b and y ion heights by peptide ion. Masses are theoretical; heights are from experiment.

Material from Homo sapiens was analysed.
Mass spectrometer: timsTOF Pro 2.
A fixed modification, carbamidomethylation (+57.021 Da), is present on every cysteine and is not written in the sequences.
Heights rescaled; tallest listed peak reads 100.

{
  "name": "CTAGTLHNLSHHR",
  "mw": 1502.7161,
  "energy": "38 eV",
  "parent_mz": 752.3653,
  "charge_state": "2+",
  "x": [262.086, 312.178, 333.123, 449.237, 536.269, 649.353, 741.335, 763.396, 900.455, 968.462, 1013.539, 1055.494, 1114.586, 1171.608, 1192.553, 1242.645, 1329.612],
  "abundance": [37, 50, 50, 21, 57, 18, 48, 100, 50, 28, 9, 50, 43, 64, 23, 24, 8],
  "ann": ["b2", "y2", "b3", "y3", "y4", "y5", "b7", "y6", "y7", "b9", "y8", "b10", "y9", "y10", "b11", "y11", "b12"]
}

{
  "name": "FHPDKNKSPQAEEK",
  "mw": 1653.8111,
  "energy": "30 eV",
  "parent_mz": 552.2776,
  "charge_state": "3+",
  "x": [276.155, 285.135, 351.177, 382.187, 394.693, 405.198, 458.740, 476.235, 497.214, 515.762, 526.270, 579.809, 590.299, 604.294, 625.309, 637.323, 685.849, 701.346, 788.378, 916.473, 1030.516, 1158.611, 1273.638],
  "abundance": [14, 100, 28, 12, 43, 37, 11, 57, 4, 31, 17, 53, 31, 14, 5, 30, 44, 61, 28, 9, 5, 13, 4],
  "ann": ["y2", "b2", "y6^2+", "b3", "y7^2+", "y3", "y8^2+", "y4", "b4", "y9^2+", "b9^2+", "y10^2+", "b10^2+", "y5", "b5", "y11^2+", "y12^2+", "y6", "y7", "y8", "y9", "y10", "y11"]
}

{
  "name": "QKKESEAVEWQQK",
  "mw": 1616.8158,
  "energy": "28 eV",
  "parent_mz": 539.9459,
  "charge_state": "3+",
  "x": [257.161, 275.171, 365.690, 385.256, 401.209, 403.230, 409.214, 444.732, 450.743, 514.298, 515.264, 589.309, 601.330, 608.304, 672.333, 681.338, 718.352, 730.373, 745.386, 801.410, 817.420, 888.457, 900.479, 1029.521, 1104.532],
  "abundance": [4, 26, 8, 3, 13, 33, 21, 20, 18, 16, 9, 65, 26, 13, 18, 10, 100, 8, 16, 4, 58, 19, 25, 9, 9],
  "ann": ["b2", "y2", "b6^2+", "b3", "b7^2+", "y3", "y6^2+", "y7^2+", "b8^2+", "b4", "b9^2+", "y4", "b5", "b10^2+", "b11^2+", "y11^2+", "y5", "b6", "y12^2+", "b7", "y6", "y7", "b8", "b9", "y9"]
}

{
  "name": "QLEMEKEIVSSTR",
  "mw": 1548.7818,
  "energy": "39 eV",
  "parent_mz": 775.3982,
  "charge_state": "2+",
  "x": [242.150, 363.199, 371.193, 450.231, 502.233, 549.299, 631.276, 662.383, 759.371, 791.426, 888.413, 919.521, 1048.563, 1100.566, 1179.604, 1187.598, 1274.630, 1308.646],
  "abundance": [68, 33, 59, 66, 26, 62, 40, 92, 42, 79, 21, 35, 33, 51, 100, 38, 10, 23],
  "ann": ["b2", "y3", "b3", "y4", "b4", "y5", "b5", "y6", "b6", "y7", "b7", "y8", "y9", "b9", "y10", "b10", "b11", "y11"]
}

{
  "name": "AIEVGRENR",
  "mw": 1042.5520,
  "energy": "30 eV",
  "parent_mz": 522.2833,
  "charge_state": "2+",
  "x": [289.162, 314.171, 418.204, 470.261, 574.306, 626.362, 631.327, 730.395, 755.405, 859.438, 869.448, 972.522],
  "abundance": [76, 100, 45, 42, 23, 23, 79, 65, 59, 68, 65, 10],
  "ann": ["y2", "b3", "y3", "b5", "y4", "b6", "y5", "y6", "b7", "y7", "b8", "y8"]
}

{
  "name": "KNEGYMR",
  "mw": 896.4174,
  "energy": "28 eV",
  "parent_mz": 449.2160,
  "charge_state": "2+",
  "x": [243.145, 469.223, 526.244, 592.273, 655.287, 769.330],
  "abundance": [30, 9, 58, 40, 31, 100],
  "ann": ["b2", "y3", "y4", "b5", "y5", "y6"]
}

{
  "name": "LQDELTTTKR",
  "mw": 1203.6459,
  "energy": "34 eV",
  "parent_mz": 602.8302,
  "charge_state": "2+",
  "x": [242.150, 303.214, 357.177, 486.219, 505.309, 599.304, 606.357, 719.441, 801.399, 848.484, 902.447, 963.511, 1091.569],
  "abundance": [25, 41, 17, 29, 35, 32, 43, 35, 31, 59, 8, 100, 19],
  "ann": ["b2", "y2", "b3", "b4", "y4", "b5", "y5", "y6", "b7", "y7", "b8", "y8", "y9"]
}